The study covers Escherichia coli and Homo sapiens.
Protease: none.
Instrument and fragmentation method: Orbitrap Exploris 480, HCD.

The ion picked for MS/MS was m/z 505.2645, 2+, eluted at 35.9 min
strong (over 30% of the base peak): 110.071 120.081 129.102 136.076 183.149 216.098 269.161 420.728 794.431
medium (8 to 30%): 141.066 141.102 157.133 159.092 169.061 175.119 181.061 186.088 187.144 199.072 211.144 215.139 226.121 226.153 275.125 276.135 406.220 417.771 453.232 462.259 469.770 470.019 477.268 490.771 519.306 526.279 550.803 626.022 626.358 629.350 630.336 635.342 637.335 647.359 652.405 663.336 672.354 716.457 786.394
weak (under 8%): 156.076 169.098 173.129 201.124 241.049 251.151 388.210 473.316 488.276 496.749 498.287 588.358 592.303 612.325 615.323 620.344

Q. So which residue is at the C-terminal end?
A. Leucine or isoleucine [L/I].

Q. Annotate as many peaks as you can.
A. 269.161 y2 | 406.220 y3 | 519.306 y4 | 647.359 y5 | 794.431 y6 | 216.098 b2 | 251.151 y2-H2O | 388.210 y3-H2O | 630.336 y5-NH3 | 453.232 y7-NH3²⁺ | 199.072 b2-NH3 | 496.749 precursor-NH3²⁺ | 526.279 int(FQIH) | 110.071 Imm-H | 120.081 Imm-F

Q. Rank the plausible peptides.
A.
#1 SQFQIHHL (confidence 99%)

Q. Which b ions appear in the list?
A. b2.